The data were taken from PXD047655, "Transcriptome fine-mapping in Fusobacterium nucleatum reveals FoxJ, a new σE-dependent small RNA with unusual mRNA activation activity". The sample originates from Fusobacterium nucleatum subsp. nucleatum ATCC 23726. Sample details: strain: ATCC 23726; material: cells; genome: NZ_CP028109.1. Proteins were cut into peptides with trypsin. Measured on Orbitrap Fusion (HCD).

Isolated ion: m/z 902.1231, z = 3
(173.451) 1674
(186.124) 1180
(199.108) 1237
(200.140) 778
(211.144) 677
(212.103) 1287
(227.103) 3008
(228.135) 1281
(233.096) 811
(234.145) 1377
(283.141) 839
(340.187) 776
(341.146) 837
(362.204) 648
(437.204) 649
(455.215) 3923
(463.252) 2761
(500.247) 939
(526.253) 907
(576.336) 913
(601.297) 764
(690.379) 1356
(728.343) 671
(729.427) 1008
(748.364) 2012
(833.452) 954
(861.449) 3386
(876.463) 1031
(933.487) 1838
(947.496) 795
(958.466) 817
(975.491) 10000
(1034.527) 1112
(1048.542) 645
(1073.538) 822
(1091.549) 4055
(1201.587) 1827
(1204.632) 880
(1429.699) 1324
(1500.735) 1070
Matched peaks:
234.145  y2 +SK
362.204  y3 +Q
463.252  y4 +T
576.336  y5 +I
690.379  y6 +N
876.463  y7 +W
933.487  y8 +G
1034.527  y9 +T
1091.549  y10 +G
1204.632  y11 +L
500.247  b4
601.297  b5 +T
748.364  b6 +F
861.449  b7 +L
975.491  b8 +N
1201.587  b10 +PE
1429.699  b12 +LD
1500.735  b13 +A
1073.538  y10-H2O
958.466  b8-NH3
833.452  a7
947.496  a8
199.108  internal PE-CO
200.140  internal LN-CO
212.103  internal NP
227.103  internal PE
228.135  internal LN
340.187  internal PEL
341.146  internal NPE
455.215  internal PELD
526.253  internal PELDA
Peptide candidates:
#1 DRIDTFLNPELDALGTGWNITQSK (confidence 0.99)
Chemical formula: C119H186N32O40 | Calculated monoisotopic mass: 2703.3504 Da | Precursor error: -1.1 ppm | Intensity explained: 87% | Backbone bonds with an ion: 17 of 23 | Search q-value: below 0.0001 | Source protein: Peptidoglycan glycosyltransferase RodA (mrdB, D5RAC7) | Residues: 209-232 | Observed mass: 2703.347 Da